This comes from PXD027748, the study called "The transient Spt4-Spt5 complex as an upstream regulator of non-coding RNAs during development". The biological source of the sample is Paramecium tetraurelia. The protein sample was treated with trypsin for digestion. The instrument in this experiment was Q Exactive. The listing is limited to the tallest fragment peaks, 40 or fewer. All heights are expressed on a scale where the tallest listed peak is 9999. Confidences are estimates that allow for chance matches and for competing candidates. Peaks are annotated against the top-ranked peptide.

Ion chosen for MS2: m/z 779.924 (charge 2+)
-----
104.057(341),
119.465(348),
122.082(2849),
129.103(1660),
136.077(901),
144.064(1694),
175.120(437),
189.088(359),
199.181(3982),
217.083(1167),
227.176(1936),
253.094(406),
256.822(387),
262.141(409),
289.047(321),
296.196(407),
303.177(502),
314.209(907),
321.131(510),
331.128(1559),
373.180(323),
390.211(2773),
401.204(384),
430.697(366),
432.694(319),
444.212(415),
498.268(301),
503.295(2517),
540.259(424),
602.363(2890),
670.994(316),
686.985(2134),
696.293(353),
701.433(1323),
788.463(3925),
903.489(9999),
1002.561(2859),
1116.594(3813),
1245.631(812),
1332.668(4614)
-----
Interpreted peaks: 175.120 is y_1, 303.177 is y_2, 390.211 is y_3, 503.295 is y_4, 602.363 is y_5, 701.433 is y_6, 788.463 is y_7, 903.489 is y_8, 1002.561 is y_9, 1116.594 is y_10, 1332.668 is y_12, 227.176 is b_2, 314.209 is b_3, 373.180 is y_3-NH3, 296.196 is b_3-H2O, 199.181 is a_2, 189.088 is SE-CO internal, 217.083 is SE internal, 331.128 is SEN internal, 401.204 is VDSV internal, 444.212 is LSEN internal
Candidates:
1. LLSENVDSVVISQR (0.99)
Mods: none | Molecular formula: C66H115N19O24 | Theoretical neutral mass: 1557.8362 Da | Explained intensity: 76% | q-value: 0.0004 | Observed mass: 1557.833 Da